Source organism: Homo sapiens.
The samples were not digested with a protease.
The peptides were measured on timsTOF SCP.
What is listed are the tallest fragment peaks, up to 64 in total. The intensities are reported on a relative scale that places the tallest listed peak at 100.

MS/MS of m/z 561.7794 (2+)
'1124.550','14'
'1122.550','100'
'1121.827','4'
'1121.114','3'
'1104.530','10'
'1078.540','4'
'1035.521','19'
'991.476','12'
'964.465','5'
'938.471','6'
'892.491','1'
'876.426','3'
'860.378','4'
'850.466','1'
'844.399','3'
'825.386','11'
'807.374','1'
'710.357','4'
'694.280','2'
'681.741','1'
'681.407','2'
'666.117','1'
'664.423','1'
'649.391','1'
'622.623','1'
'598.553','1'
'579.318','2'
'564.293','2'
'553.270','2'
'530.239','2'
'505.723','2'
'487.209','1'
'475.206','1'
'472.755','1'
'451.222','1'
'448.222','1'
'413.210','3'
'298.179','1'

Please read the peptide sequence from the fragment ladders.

Precursor m/z 561.7794 at 2+ works out to 1121.544 Da neutral mass.

y ladder as read from the C-terminus, with water plus a proton (19.018) as the base:
y 451.222: +432.204 = a gap, not read here
y 579.318: +128.096 = K
y 710.357: +131.039 = M
y 825.386: +115.029 = D
y 938.471: +113.085 = L/I
y 1035.521: +97.050 = P
Intact peptide (MH+) less the final y ion: 87.03 = S

b series (read from the N-terminus; start 1.007, a proton):
b 298.179: +297.172 = a gap, not read here
b 413.210: +115.031 = D
b 844.399: +431.189 = a gap, not read here
b 991.476: +147.077 = F
The last b ion falls 113.06 short of MH+ minus water, which corresponds to L/I

The complement of y 451.222 lies 172.06 from b 844.399: possibly D + G (order not shown)

The steps fix SPLDMK(172.06 Da)FL, where a mass stands for residues that they leave open. Read L as L or I.

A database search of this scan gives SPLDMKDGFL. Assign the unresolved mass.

- DG: calculated 172.048, observed 172.06
The peptide's calculated mass is 1121.543 Da.

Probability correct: 0.99
Assigned peaks:
298.18: b3
413.21: b4
448.22: internal-KDGF
451.22: y4
553.27: precursor-NH3++
579.32: y5
710.36: y6
807.37: y7-H2O
825.39: y7
844.40: b8
938.47: y8
991.48: b9
1035.52: y9
1122.55: precursor